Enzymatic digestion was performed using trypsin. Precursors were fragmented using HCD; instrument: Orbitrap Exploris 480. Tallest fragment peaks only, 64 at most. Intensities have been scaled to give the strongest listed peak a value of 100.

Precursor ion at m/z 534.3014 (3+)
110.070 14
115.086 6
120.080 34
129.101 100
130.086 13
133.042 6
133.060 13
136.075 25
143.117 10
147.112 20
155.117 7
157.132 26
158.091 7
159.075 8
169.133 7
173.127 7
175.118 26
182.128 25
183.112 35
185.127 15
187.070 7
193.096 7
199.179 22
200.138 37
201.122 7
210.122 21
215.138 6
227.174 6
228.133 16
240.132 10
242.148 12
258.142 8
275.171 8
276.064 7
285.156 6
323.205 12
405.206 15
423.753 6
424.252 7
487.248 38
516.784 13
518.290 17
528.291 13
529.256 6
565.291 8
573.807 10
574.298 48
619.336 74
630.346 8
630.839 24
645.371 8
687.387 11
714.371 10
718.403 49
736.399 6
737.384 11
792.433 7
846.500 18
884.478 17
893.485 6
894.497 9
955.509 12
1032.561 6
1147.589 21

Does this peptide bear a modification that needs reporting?
Yes. Modification list: deamidation on N5.

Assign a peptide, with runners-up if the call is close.
- QVIIN(+0.98)GEKVTITER (prob. 99%)

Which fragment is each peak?
158.09 = y1-NH3, 159.08 = GE-CO internal, 173.13 = VT-CO internal, 175.12 = y1, 183.11 = VT-H2O internal, 187.07 = GE internal, 199.18 = II-CO internal, 200.14 = a2, 201.12 = VT internal, 210.12 = b2-H2O, 215.14 = TI internal, 227.17 = II internal, 228.13 = b2, 240.13 = EK-H2O internal, 258.14 = EK internal, 323.21 = b3-H2O, 405.21 = y3, 423.75 = y7²⁺, 424.25 = y7²⁺+i, 516.78 = y9²⁺, 518.29 = y4, 528.29 = prec-H2O³⁺, 565.29 = y10-H2O²⁺, 574.30 = y10²⁺, 619.34 = y5, 630.84 = y11²⁺, 687.39 = y12²⁺, 718.40 = y6, 737.38 = b7-H2O, 846.50 = y7, 1032.56 = y9, 1147.59 = y10

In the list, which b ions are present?
b2.